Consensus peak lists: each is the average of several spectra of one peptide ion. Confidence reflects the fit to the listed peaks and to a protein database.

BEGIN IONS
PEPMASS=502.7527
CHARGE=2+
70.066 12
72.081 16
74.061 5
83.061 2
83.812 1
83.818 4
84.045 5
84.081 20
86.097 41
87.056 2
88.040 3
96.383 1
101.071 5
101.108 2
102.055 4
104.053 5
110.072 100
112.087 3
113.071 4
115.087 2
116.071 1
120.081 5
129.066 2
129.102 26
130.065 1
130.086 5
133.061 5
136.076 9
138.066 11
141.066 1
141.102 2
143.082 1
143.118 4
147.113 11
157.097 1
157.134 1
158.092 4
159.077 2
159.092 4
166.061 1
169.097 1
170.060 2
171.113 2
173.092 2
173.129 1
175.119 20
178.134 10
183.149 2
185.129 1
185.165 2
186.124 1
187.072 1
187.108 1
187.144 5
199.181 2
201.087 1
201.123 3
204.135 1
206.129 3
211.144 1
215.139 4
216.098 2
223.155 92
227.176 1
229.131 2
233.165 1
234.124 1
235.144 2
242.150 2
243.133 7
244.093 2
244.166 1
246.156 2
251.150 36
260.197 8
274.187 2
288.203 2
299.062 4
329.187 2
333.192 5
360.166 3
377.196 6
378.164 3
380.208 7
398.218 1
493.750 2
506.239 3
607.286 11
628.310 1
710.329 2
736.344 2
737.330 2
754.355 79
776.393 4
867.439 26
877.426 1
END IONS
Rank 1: HIFTEMAR
Confidence: 0.99
Elemental formula: C44H69N13O12S
Theoretical neutral mass: 1003.4909 Da
Share of listed intensity explained: 65%
From protein: Replicative DNA helicase DnaB (dnaB, P0ACB0)
Residues: 67-74
Organism: Escherichia coli
Stretches of unproven order: none
Explained peaks:
| m/z | ion |
|---|---|
| 74.061 | imm. T |
| 84.045 | imm. E-H2O |
| 86.097 | imm. L/I |
| 102.055 | imm. E |
| 104.053 | imm. M |
| 110.072 | imm. H |
| 112.087 | imm. R-NH3 |
| 120.081 | imm. F |
| 158.092 | y(1)-NH3 |
| 175.119 | y(1) |
| 223.155 | a(2) |
| 229.131 | y(2)-NH3 |
| 246.156 | y(2) |
| 251.150 | b(2) |
| 360.166 | y(3)-NH3 |
| 377.196 | y(3) |
| 378.164 | internal-FTE |
| 380.208 | b(3)-H2O |
| 398.218 | b(3) |
| 493.750 | p-H2O++ |
| 506.239 | y(4) |
| 607.286 | y(5) |
| 628.310 | b(5) |
| 736.344 | y(6)-H2O |
| 737.330 | y(6)-NH3 |
| 754.355 | y(6) |
| 867.439 | y(7) |

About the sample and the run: This sample is of Escherichia coli origin. How were the ions fragmented? By HCD.